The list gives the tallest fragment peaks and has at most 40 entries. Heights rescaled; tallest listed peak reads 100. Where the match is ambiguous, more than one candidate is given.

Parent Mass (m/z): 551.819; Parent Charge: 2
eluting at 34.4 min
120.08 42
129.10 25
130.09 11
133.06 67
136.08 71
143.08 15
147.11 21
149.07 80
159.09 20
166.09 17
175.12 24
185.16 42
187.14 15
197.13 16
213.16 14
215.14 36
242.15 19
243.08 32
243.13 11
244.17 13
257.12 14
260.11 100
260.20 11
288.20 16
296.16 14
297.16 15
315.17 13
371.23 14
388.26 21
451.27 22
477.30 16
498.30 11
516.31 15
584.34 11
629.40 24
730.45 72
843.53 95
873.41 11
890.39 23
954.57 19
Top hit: MQLTLQQLK
Estimated probability: 0.99
Modified residues: none; Formula: C48H87N13O14S; Monoisotopic mass: 1101.6216 Da; Bonds covered: 7 of 8; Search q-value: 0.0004; Protein's organism: Olea europaea; Observed mass: 1101.623 Da; Residues the ladder does not order: M1-Q2
Explained peaks:
120.08 42 n/a
129.10 25 y1-H2O
130.09 11 y1-NH3
133.06 67 n/a
136.08 71 n/a
143.08 15 n/a
147.11 21 y1
149.07 80 n/a
159.09 20 n/a
166.09 17 n/a
175.12 24 n/a
185.16 42 n/a
187.14 15 n/a
197.13 16 n/a
213.16 14 n/a
215.14 36 n/a
242.15 19 n/a
243.08 32 b2-NH3
243.13 11 n/a
244.17 13 n/a
257.12 14 n/a
260.11 100 b2
260.20 11 y2
288.20 16 n/a
296.16 14 n/a
297.16 15 n/a
315.17 13 n/a
371.23 14 y3-NH3
388.26 21 y3
451.27 22 n/a
477.30 16 y8-H2O^2
498.30 11 y4-H2O
516.31 15 y4
584.34 11 n/a
629.40 24 y5
730.45 72 y6
843.53 95 y7
873.41 11 n/a
890.39 23 n/a
954.57 19 y8-NH3

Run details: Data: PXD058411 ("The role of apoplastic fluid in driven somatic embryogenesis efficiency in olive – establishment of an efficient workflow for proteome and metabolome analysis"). The sample comes from Olea europaea subsp. europaea. The sample: strain: cultivar Galega vulgar, embryogenic line; material: conditioned culture medium (secretome). Digestion: trypsin. MS instrument: Orbitrap Exploris 240.